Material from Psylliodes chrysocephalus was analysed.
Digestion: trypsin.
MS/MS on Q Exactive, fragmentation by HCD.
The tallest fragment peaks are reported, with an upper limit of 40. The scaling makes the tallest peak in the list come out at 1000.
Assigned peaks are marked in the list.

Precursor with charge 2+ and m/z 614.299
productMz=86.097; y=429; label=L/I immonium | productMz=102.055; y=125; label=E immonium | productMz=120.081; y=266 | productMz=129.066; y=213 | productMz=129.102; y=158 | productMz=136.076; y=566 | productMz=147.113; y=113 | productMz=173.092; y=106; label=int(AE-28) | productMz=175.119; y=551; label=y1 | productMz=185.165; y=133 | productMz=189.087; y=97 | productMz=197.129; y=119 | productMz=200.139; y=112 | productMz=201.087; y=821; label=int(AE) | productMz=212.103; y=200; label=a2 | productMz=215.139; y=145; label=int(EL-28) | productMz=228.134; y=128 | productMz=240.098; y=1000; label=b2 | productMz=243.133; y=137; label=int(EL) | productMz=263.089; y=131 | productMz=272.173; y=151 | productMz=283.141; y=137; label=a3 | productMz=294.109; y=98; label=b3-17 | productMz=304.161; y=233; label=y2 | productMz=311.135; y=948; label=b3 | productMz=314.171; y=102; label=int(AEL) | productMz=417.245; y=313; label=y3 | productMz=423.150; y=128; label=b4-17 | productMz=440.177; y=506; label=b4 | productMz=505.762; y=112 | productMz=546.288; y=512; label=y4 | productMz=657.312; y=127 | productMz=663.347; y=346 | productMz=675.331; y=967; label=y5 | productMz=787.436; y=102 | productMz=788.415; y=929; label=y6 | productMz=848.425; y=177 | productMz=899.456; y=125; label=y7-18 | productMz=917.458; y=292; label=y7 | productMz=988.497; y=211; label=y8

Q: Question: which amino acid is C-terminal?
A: Arginine, i.e. R.

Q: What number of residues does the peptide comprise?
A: A total of 10 residues.

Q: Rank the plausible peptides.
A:
  [Gln->pyro-Glu]-QQAELEELER (very high, 99%)